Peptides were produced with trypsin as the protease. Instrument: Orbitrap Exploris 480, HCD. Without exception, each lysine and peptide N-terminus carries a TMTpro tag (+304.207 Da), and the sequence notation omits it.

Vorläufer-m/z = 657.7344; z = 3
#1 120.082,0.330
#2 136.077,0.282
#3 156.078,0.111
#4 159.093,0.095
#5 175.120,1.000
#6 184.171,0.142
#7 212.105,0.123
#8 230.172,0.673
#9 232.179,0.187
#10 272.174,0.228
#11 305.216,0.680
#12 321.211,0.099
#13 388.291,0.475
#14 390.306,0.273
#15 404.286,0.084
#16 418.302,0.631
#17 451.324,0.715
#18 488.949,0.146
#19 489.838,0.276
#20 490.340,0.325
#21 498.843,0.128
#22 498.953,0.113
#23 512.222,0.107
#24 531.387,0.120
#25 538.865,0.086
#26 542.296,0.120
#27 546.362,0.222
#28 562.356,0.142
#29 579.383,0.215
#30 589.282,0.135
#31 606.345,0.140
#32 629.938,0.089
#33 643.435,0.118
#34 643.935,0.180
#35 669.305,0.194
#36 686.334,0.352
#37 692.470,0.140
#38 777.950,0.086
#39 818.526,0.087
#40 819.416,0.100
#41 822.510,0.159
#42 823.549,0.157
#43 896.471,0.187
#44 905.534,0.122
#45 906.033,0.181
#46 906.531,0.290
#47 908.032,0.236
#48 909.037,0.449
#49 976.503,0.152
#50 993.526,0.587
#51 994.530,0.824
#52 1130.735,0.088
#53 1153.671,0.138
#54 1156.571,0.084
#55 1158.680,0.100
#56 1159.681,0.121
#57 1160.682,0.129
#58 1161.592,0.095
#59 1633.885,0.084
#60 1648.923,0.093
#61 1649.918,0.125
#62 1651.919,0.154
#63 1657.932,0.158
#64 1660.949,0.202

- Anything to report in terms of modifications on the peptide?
  No reportable modification.

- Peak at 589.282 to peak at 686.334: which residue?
  The residue mass of proline (P) is 97.053, which matches the gap of 97.052.

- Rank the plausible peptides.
  1. IQKPPLPPAMDR: confident

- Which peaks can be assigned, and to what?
  175.120  y1
305.216  intact tag
390.306  a1
418.302  b1
489.838  b3++
490.340  b3++ iso1
512.222  internal PPAMD
546.362  b2
589.282  y5
643.435  b6++
643.935  b6++ iso1
669.305  y6-NH3
686.334  y6
896.471  y8
976.503  y9-NH3
993.526  y9

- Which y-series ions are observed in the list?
  y1, y5, y6, y8 and y9.

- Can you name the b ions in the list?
  b1, b2, b3 and b6.

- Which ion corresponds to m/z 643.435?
  m/z: 643.435 | Ion: b6++ | Description: the first 6 residues (IQKPPL), charge 2+